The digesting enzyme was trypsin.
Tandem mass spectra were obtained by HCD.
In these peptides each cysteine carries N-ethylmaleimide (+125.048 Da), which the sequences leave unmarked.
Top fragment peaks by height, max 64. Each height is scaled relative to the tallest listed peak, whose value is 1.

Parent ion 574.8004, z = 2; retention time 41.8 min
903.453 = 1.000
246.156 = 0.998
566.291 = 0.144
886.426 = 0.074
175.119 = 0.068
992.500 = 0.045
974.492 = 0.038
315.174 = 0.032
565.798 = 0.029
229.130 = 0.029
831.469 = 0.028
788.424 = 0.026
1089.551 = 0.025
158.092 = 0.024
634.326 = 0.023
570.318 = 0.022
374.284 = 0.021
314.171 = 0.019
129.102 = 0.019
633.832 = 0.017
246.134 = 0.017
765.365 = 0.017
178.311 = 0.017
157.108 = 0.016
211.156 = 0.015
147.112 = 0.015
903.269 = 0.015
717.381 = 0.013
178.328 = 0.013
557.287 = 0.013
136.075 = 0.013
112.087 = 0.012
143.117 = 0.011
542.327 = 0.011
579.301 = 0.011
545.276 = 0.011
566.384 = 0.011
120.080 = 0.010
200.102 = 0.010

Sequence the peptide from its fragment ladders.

The precursor at m/z 574.8004, charge 2+, has a neutral mass of 1147.586 Da.

y series from the C-terminal end, starting value H2O + H+ (19.018):
y1 175.119: +156.101 = R
y2 246.156: +71.037 = A
y(n) 765.365: +519.209 = residues not identified by this step
y(n) 992.500: +227.135 = a gap that may be A + R, or L/I + N, or Q + V (this step gives no order)
Delta mass, final y ion to intact peptide (MH+): 156.09 = R

The b series goes from the N-terminus, and its starting value is a proton (1.007):
b(n) 570.318: +569.311 = residues not identified by this step
b(n) 717.381: +147.063 = F
b(n) 788.424: +71.043 = A
b(n) 903.453: +115.029 = D
b(n) 974.492: +71.039 = A
What is left from the last b ion to MH+ less water: 156.09 = R

The complement of y 765.365 lies 186.08 from b 570.318: W

The steps fix R[gap 227.135]WFADAR, where a mass stands for residues that they leave open.

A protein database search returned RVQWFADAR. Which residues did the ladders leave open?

VQ weighs 227.127, for the gap of 227.135.
Whole peptide: calculated 1147.589 Da, measured 1147.586.

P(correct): 0.99
Ion assignments:
* 112.087 = immonium R-17
* 120.080 = immonium F
* 157.108 = y1-18
* 158.092 = y1-17
* 175.119 = y1
* 229.130 = y2-17
* 246.156 = y2
* 565.798 = p-18^2
* 566.291 = p-17^2
* 570.318 = b4
* 717.381 = b5
* 765.365 = y6
* 788.424 = b6
* 886.426 = b7-17
* 903.453 = b7
* 974.492 = b8
* 992.500 = y8